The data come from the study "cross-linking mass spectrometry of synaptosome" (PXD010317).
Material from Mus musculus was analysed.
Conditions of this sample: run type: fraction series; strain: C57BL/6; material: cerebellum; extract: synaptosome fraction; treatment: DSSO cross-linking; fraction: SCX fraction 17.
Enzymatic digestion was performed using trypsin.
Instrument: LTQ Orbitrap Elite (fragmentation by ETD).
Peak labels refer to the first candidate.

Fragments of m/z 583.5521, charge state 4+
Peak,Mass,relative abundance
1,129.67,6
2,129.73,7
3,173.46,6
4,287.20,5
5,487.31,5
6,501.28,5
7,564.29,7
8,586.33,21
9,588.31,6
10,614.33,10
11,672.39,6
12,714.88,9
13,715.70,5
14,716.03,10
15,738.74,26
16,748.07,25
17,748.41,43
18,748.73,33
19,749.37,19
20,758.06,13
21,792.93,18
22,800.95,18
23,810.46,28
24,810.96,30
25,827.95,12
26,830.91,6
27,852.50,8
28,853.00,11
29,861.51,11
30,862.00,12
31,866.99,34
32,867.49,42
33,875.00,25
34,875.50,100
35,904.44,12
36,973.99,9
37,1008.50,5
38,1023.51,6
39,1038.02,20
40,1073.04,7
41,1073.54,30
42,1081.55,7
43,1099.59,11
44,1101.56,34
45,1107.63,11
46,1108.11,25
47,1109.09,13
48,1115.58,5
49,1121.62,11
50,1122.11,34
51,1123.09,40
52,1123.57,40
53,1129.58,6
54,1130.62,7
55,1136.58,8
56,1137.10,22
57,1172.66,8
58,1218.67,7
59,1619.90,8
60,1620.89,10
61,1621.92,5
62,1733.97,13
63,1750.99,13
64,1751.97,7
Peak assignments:
mz,ion
287.20,z2
487.31,z4
672.39,z6
586.33,z11++
714.88,z13++
792.93,z14++
1073.04,z20++
715.70,z20+++
501.28,c6
588.31,c7
904.44,c9
830.91,c16++
1023.51,c20++
1101.56,c21++
1172.66,z11+H
Candidate: AVAAGNSC[Carbamidomethyl]RQEDVIATANLSRK - confident, 99%
Elemental formula: C94H163N33O34S | Calculated mass: 2330.1761 Da | Precursor mass error: +1.4 ppm | Cleavages seen: 10 of 21 | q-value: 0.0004 | Source protein: Talin-2 (Tln2, Q71LX4) | Residues: 2101-2122 | Order taken from the database: A1-V2, A3-N6, Q10-E11, D12-T16, A17-N18, L19-S20